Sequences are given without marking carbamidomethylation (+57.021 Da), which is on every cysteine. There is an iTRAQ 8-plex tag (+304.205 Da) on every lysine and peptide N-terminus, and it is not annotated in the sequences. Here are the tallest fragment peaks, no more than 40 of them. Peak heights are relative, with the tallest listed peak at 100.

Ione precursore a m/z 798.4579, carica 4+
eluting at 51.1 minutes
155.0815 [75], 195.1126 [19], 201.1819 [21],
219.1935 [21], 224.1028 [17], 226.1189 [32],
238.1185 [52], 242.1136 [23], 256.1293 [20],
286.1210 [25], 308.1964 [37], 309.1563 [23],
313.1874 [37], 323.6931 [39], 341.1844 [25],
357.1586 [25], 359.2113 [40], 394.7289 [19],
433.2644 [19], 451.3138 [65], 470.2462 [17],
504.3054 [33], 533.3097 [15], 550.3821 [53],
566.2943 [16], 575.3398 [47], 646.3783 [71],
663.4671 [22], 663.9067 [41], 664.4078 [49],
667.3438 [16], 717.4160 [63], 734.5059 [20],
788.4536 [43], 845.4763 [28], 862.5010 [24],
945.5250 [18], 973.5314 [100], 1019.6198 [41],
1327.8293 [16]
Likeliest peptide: GAAAAAAGQPGTAPSGVPGAPPLPGMAIVK
How sure: good
Calculated monoisotopic mass: 3189.7794 Da
Precursor mass error: +7.2 ppm
Intensity explained: 75%
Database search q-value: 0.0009
Fragment ions: 155.0815: int(PG), 195.1126: int(PP), 224.1028: int(PSG-H2O), 226.1189: int(QP), 238.1185: int(PGT-H2O), 242.1136: int(PSG), 256.1293: int(PGT), 286.1210: int(PGM), 308.1964: int(PPL), 357.1586: int(PGMA), 433.2644: b2+, 451.3138: y1+, 504.3054: b3+, 550.3821: y2+, 575.3398: b4+, 646.3783: b5+, 663.4671: y3+, 663.9067: y10++, 664.4078: y10++ iso1, 717.4160: b6+, 734.5059: y4+, 788.4536: b7+, 845.4763: b8+, 973.5314: b9+, 1019.6198: y7+

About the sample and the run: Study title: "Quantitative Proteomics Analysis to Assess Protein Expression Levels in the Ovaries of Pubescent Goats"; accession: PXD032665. The specimen is from Capra hircus. Sample conditions: strain: Anhui white goat; material: ovary; itraq mix: prepubertal and pubertal ovaries. The proteins had been digested by trypsin. These spectra were measured on Q Exactive HF.